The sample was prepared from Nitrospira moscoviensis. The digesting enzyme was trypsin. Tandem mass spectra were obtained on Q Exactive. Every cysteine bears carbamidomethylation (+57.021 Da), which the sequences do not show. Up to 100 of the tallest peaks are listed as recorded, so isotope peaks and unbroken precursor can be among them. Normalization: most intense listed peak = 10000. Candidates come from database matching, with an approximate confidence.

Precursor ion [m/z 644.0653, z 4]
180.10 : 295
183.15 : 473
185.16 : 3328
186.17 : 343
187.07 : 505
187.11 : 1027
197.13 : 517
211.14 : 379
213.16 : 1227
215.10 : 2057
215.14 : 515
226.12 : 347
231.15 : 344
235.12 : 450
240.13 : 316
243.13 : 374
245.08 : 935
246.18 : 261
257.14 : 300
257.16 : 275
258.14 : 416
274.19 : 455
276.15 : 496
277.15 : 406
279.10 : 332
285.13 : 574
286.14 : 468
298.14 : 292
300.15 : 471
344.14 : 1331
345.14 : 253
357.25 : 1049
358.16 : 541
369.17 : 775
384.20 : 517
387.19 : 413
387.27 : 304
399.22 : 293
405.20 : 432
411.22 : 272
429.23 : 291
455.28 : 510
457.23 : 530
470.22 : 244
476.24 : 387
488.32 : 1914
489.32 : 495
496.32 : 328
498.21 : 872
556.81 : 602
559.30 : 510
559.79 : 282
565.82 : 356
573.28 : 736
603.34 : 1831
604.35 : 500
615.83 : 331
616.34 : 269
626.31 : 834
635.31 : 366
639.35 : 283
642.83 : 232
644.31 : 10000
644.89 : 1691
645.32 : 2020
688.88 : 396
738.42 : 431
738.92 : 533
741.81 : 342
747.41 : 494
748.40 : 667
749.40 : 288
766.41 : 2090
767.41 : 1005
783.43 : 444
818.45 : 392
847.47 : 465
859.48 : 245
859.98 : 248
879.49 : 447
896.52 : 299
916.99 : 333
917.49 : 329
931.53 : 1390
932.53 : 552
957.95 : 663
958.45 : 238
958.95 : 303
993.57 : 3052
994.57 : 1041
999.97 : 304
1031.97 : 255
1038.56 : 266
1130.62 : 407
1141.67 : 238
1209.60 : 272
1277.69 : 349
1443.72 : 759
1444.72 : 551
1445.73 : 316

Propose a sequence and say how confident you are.
IVGEIM(+15.99)GNYHPHGDSAIYDTLVR
ID confidence: near certain, 99%

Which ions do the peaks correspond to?
274.19 -> y2 +VR, 387.27 -> y3 +L, 488.32 -> y4 +T, 603.34 -> y5 +D, 766.41 -> y6 +Y, 879.49 -> y7 +I, 1209.60 -> y11, 1443.72 -> y13 +PH, 957.95 -> y17++, 213.16 -> b2 +IV, 399.22 -> b4 +GE, 257.16 -> y2-NH3, 748.40 -> y6-H2O, 185.16 -> a2, 286.14 -> internal VGE, 300.15 -> internal GEI, 387.19 -> internal DSAI, 429.23 -> internal DTLV, 186.17 -> a2 M+1, 489.32 -> y4 M+1, 604.35 -> y5 M+1, 767.41 -> y6 M+1, 958.45 -> y17++ M+1, 958.95 -> y17++ M+2, 1444.72 -> y13 M+1, 1445.73 -> y13 M+2
Probable co-eluting peptide: VDEIVVFHPLGTEHLVK (3+, m/z 644.69): 215.10 -> b2, 246.18 -> y2, 344.14 -> b3, 457.23 -> b4, 496.32 -> y4, 783.43 -> y7, 896.52 -> y8, 993.57 -> y9, 1277.69 -> y11